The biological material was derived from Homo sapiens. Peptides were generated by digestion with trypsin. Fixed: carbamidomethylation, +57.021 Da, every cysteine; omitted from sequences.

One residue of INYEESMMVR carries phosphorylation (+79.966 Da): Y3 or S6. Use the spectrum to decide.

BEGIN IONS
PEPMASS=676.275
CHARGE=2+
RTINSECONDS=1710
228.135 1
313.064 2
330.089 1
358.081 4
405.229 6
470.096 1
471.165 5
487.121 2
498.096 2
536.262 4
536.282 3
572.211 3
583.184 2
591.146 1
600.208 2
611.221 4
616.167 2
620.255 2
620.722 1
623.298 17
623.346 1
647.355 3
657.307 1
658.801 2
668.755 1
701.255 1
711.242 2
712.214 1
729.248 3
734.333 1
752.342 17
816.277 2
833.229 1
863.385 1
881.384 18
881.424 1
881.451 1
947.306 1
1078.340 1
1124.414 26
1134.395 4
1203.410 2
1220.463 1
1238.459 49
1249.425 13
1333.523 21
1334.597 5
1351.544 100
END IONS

A fit to y5 at 623.298, y6 at 752.342 and y7 at 881.384 is obtained with Y3 and not with S6. The modification sits at Y3, so the peptide is INY(ph)EESMMVR.

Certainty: near certain, 99%
Fragment assignments:
- b2, 228.135
- internal-NY(ph), 358.081
- y3, 405.229
- b3, 471.165
- internal-NY(ph)E, 487.121
- y4, 536.262
- a4, 572.211
- b4-NH3, 583.184
- b4, 600.208
- y9-NH3^2+, 611.221
- internal-NY(ph)EE, 616.167
- y5, 623.298
- a5, 701.255
- b5-H2O, 711.242
- b5-NH3, 712.214
- b5, 729.248
- y6-H2O, 734.333
- y6, 752.342
- b6, 816.277
- y7-H2O, 863.385
- y7, 881.384
- b7, 947.306
- y8, 1124.414
- y9-H2O, 1220.463
- y9, 1238.459
- parent, 1351.544